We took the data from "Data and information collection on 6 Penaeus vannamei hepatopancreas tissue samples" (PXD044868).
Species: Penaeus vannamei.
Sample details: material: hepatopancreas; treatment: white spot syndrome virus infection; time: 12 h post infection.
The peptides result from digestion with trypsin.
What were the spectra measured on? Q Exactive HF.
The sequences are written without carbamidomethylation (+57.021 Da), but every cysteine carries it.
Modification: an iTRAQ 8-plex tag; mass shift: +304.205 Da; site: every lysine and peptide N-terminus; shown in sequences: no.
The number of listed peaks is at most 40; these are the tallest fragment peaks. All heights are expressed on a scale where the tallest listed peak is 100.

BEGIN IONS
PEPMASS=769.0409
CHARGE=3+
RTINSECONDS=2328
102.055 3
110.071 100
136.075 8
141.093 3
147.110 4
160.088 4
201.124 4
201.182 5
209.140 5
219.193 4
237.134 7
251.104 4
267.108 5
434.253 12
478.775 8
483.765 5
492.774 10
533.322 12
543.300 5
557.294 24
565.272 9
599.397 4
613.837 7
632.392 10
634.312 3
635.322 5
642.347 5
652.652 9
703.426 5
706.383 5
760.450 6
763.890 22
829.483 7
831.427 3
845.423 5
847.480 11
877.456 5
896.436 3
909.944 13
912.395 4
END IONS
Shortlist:
  EVVAGSHELGQDYEHVTM, 99%
Precursor mass error: +0.4 ppm; Intensity explained: 77%; Bond coverage: 15 of 17; Protein: Spectrin beta chain (C7M84_024728, A0A423U089); Position in protein: 1717-1734; Order not shown by the fragments: H15-V16, T17-M18
Annotation:
110.071  imm(H)
557.294  b8^2
763.890  b12^2
909.944  b14^2
434.253  b1
533.322  b2
847.480  b6
492.774  b7^2
632.392  b3
136.075  imm(Y)
613.837  b9^2
237.134  int. HV
760.450  b5
267.108  int. HE
483.765  b7-H2O^2
706.383  b11^2
845.423  b13^2
703.426  b4
209.140  int. HV-CO
642.347  b10^2
251.104  y2
201.124  int. VT
102.055  imm(E)